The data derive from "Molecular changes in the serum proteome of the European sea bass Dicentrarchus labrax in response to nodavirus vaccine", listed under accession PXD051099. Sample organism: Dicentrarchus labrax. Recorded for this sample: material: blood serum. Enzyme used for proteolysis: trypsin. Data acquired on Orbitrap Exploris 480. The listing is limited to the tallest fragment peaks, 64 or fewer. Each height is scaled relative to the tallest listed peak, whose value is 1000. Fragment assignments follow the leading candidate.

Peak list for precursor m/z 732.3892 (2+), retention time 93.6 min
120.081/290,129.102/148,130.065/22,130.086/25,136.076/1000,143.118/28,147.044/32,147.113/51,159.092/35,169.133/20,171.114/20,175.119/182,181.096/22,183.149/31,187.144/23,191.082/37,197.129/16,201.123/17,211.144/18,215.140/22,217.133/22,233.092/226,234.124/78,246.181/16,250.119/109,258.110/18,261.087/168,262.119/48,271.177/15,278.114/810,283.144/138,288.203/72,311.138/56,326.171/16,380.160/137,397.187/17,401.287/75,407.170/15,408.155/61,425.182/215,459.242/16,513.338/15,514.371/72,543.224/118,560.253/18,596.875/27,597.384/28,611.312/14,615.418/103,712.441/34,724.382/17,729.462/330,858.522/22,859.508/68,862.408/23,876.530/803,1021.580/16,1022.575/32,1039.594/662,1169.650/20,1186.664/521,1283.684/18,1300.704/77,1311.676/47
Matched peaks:
mz,ion
175.119,y1 +R
288.203,y2 +L
401.287,y3 +L
514.371,y4 +L
615.418,y5 +T
729.462,y6 +N
876.530,y7 +F
1039.594,y8 +Y
1186.664,y9 +F
1300.704,y10 +N
278.114,b2 +YN
425.182,b3 +F
271.177,y2-NH3
712.441,y6-NH3
858.522,y7-H2O
859.508,y7-NH3
1021.580,y8-H2O
1022.575,y8-NH3
1283.684,y10-NH3
261.087,b2-NH3
407.170,b3-H2O
408.155,b3-NH3
250.119,a2
397.187,a3
187.144,int(TL-CO)
197.129,int(TL-H2O)
215.140,int(TL)
234.124,int(NF-CO)
262.119,int(NF)
283.144,int(FY-CO)
311.138,int(FY)
120.081,F immonium
136.076,Y immonium
Best hit: YNFYFNTLLLR
How sure: confident, 99%
Mods: none
Mass error: +2.0 ppm
Bonds covered: 10 of 10
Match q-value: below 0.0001
Protein match: EGF-like domain-containing protein (LOC127374539, A0A8C4H5Z3)
Residues the ladder does not order: none